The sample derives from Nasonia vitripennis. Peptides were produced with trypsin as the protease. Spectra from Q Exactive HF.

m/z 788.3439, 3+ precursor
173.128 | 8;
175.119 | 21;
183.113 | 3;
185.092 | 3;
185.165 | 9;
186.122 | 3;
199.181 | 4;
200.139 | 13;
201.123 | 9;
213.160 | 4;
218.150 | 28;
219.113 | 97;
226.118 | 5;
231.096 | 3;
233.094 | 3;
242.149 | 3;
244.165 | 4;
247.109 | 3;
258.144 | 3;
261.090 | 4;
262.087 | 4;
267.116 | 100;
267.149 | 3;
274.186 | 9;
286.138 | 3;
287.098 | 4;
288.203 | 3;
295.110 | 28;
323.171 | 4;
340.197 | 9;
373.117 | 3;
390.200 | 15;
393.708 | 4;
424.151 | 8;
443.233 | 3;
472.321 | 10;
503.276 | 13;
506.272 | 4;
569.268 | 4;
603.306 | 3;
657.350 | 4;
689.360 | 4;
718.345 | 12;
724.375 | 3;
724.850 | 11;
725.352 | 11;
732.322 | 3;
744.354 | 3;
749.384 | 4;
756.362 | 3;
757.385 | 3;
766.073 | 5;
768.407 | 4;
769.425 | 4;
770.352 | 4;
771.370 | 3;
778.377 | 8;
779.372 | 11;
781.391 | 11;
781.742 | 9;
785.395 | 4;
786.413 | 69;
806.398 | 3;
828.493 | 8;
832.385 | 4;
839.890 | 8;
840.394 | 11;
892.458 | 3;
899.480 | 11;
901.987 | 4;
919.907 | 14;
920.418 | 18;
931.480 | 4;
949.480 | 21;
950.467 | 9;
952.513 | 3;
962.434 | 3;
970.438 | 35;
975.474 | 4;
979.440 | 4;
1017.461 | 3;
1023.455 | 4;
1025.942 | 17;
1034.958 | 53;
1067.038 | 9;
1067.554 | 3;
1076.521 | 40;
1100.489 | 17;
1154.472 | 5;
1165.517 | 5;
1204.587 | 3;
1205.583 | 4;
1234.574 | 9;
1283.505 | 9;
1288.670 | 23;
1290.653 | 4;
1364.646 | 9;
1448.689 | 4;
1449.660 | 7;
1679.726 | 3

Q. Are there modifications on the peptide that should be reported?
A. Yes. The peptide carries the following: carbamidomethylation on C5 and carbamidomethylation on C8.

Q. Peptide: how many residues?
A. A total of 19 residues.

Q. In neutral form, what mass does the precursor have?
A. A neutral mass of 2362.010 Da follows from (m/z − 1.00728) × 3.

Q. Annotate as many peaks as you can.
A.
mz,ion
267.116,a2
786.413,y7
1034.958,y17²⁺
970.438,y16²⁺
295.110,b2
218.150,y2
1288.670,y11
949.480,y8
1025.942,y17-H2O²⁺
1100.489,y18²⁺
390.200,y4
919.907,y15²⁺
503.276,y5
200.139,y2-H2O
725.352,y12²⁺+i
840.394,y14²⁺+i
724.850,y12²⁺
201.123,y2-NH3
340.197,PNK internal
424.151,b3
839.890,y14²⁺
261.090,ME internal
569.268,PWLGD internal
1448.689,y12
689.360,y6
768.407,y7-H2O
393.708,y7²⁺
931.480,y8-H2O
262.087,TC(+57.02) internal
233.094,ME-CO internal
231.096,ET internal
286.138,LGD internal

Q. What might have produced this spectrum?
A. YMETC(+57.02)TEC(+57.02)PNKYPWLGDAK (confidence 99%)

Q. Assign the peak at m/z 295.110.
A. What appears at m/z 295.110 is b2, namely the first 2 residues (YM), charge 1+.

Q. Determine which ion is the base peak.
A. m/z 267.116 is identified as a2, representing the first 2 residues (YM), charge 1+, minus CO.

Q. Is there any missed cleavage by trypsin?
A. Uncut after K11; total 1.